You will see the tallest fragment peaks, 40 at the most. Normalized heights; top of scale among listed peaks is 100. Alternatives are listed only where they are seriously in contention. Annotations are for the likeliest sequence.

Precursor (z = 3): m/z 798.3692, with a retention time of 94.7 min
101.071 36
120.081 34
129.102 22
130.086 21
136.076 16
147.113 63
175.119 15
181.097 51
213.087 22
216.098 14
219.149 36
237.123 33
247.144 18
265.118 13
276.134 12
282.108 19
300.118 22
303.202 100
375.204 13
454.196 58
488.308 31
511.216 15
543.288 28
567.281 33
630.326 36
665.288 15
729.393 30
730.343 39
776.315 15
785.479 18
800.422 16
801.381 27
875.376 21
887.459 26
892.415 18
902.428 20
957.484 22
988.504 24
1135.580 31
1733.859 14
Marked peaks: 147.113 y1 +K, 303.202 y3 +GV, 454.196 y4 +C[Trioxidation], 567.281 y5 +L, 730.343 y6 +Y, 801.381 y7 +A, 902.428 y8 +T, 265.118 b2 +TY, 665.288 b6, 892.415 b8 +QV, 129.102 y1-H2O, 130.086 y1-NH3, 776.315 b7-NH3, 237.123 a2, 213.087 internal PD, 216.098 internal NT, 282.108 internal PDS-H2O, 300.118 internal PDS, 101.071 Q immonium, 136.076 Y immonium
Top hit: TYNTNAQVPDSAGTATAYLC[Trioxidation]GVK, tentative, 40%

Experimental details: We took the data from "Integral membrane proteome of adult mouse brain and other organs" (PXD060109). Material from Mus musculus was analysed. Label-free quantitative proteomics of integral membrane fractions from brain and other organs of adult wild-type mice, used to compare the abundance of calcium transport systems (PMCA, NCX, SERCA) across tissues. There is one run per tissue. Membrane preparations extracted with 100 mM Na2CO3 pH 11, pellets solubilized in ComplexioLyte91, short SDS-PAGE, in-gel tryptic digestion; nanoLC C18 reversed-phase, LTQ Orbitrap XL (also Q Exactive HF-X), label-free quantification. The sample: genotype: wild type; material: kidney; extract: integral membrane fraction (carbonate-extracted); time: adult. The digestion used trypsin.